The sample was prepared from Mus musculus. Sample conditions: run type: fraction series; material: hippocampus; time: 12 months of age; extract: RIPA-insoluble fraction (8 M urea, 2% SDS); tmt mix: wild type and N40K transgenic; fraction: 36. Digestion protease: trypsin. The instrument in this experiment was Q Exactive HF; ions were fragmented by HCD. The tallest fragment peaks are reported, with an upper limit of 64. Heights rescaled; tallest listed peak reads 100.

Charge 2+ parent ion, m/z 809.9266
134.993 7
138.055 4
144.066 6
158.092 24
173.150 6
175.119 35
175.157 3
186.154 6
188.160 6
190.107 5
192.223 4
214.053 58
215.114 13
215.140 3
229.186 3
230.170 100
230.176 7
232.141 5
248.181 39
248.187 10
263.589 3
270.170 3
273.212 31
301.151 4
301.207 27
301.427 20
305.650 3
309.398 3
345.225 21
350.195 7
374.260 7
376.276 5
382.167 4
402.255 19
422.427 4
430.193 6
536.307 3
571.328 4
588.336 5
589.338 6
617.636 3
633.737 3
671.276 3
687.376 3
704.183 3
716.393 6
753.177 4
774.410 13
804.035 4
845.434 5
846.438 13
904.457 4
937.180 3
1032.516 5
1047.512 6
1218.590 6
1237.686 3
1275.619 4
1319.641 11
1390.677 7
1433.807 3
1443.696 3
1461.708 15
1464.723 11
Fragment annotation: y1 +R (175.12), y2 +G (232.14), y3 +L (345.23), y7 (687.38), y8 +S (774.41), b1 +[TMT6plex]-A (301.21), b2 +T (402.26), b3 +W (588.34), b4 +Q (716.39), b5 +E (845.43), y1-NH3 (158.09), y2-NH3 (215.11), a1 (273.21), a2 (374.26), int. SGGV (301.15), whole tag (230.17)
Interpretation: [TMT6plex]-ATWQESGGVELGR
Probability correct: 0.99
Matched intensity: 47%
Cleavages seen: 9 of 12
Taxon: Mus musculus
Measured neutral mass: 1617.839 Da
Residues whose order the peaks leave open: G7-E10